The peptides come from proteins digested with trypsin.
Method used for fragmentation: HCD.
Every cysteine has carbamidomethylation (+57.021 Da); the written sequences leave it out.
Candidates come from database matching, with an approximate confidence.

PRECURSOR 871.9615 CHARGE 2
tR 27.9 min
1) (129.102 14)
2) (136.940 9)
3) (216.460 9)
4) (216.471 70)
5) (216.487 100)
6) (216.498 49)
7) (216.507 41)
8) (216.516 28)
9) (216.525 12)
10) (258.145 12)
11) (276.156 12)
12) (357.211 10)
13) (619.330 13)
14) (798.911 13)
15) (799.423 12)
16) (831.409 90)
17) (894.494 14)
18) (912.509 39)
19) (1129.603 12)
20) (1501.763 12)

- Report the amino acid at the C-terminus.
  It is lysine (K).

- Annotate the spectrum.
  * 276.156 = y_2+ +EK
* 619.330 = y_5+ +ETL
* 831.409 = y_7+ +PD
* 1129.603 = y_10+ +GKI
* 1501.763 = y_13+ +DQE
* 357.211 = b_3+ +KID
* 799.423 = b_7+
* 912.509 = b_8+ +I
* 798.911 = b_14++
* 129.102 = y_1-H2O+
* 258.145 = y_2-H2O+
* 894.494 = b_8-H2O+

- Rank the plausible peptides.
  KIDQEGKIPDETLEK (99%)

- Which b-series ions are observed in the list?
  b3, b7, b8 and b14.

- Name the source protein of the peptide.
  Complex I assembly factor ACAD9, mitochondrial (ACAD9, Q9H845, Homo sapiens), residues 86 to 100.

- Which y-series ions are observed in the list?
  y2, y5, y7, y10 and y13.

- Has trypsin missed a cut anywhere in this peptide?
  It contains 2, located after K1 and K7.